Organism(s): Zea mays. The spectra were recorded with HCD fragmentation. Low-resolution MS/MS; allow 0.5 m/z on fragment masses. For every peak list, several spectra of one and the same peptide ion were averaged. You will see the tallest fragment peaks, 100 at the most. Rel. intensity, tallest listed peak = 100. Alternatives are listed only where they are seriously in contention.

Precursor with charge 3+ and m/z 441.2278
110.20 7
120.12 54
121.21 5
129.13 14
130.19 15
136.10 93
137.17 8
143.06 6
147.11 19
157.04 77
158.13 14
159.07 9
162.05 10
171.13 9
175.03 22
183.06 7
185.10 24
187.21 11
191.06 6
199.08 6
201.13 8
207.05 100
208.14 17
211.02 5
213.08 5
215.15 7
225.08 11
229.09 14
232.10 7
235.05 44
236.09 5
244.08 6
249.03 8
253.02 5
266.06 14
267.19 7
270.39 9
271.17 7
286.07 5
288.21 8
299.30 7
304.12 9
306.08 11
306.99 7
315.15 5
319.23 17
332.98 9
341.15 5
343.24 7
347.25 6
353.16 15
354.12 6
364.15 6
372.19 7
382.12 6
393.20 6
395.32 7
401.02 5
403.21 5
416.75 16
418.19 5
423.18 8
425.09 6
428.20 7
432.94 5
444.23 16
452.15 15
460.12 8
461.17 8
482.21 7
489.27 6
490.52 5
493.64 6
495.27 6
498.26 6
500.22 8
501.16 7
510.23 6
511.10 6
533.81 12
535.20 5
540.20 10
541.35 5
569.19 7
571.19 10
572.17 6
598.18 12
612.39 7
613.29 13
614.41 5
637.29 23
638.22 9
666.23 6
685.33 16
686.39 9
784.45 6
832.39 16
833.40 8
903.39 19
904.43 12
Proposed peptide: ALAYAFSHQWK
Match confidence: high
PTMs: none
Molecular formula: C64H88N16O15
Monoisotopic mass: 1320.6615 Da
Bond coverage: 9 of 10
Order not fixed by the main ion series: A1-L2
Fragment assignments:
  120.12 imm. F
  129.13 y1-H2O
  136.10 imm. Y
  147.11 y1
  157.04 a2
  159.07 imm. W
  185.10 b2
  315.15 y2-H2O
  319.23 b6^2+
  343.24 y5^2+
  416.75 y6^2+
  444.23 y3-NH3
  452.15 y7^2+
  461.17 y3
  495.27 b9^2+
  533.81 y8^2+
  598.18 y4
  637.29 b6
  638.22 b6 M+1
  685.33 y5
  686.39 y5 M+1
  832.39 y6
  833.40 y6 M+1
  903.39 y7
  904.43 y7 M+1